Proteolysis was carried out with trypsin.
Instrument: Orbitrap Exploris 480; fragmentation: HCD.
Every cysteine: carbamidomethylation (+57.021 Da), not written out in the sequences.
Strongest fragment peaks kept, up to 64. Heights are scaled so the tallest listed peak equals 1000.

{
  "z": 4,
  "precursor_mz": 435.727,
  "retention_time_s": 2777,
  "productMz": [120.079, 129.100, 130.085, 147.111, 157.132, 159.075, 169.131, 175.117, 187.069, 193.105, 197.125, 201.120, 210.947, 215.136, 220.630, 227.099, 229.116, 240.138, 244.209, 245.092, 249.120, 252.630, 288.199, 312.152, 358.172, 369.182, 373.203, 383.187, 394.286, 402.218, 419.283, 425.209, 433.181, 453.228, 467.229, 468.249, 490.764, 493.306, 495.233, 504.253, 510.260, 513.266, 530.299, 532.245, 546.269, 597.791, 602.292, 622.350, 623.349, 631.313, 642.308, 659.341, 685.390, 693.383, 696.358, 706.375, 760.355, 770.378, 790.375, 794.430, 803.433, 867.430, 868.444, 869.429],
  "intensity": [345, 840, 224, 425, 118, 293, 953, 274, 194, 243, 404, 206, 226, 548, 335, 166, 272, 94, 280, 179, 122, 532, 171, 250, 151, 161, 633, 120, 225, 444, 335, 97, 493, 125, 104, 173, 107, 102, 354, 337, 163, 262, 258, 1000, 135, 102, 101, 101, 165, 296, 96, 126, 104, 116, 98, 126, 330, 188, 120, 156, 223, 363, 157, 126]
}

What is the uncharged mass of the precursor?
That works out to 1738.879 Da: (m/z − 1.00728) × 4.

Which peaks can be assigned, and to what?
147.111 [y1+ +K], 373.203 [y3+ +PE], 510.260 [y4+ +H], 623.349 [y5+ +L], 770.378 [y6+ +M(+15.99)], 867.430 [y7+ +P], 490.764 [y8++ +L], 433.181 [b3+ +M(+15.99)RE], 532.245 [b4+ +V], 631.313 [b5+ +V], 760.355 [b6+ +E], 129.100 [y1-H2O+], 130.085 [y1-NH3+], 706.375 [y6-CH4SO+], 803.433 [y7-CH4SO+], 425.209 [y7-H2O++], 546.269 [y9-H2O++], 369.182 [b3-CH4SO+], 468.249 [b4-CH4SO+], 696.358 [b6-CH4SO+], 504.253 [a4+], 358.172 [internal-LPM(+15.99)], 495.233 [internal-PM(+15.99)LH]

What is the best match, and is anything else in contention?
M(+15.99)REVVELPM(+15.99)LHPEK, probability 0.99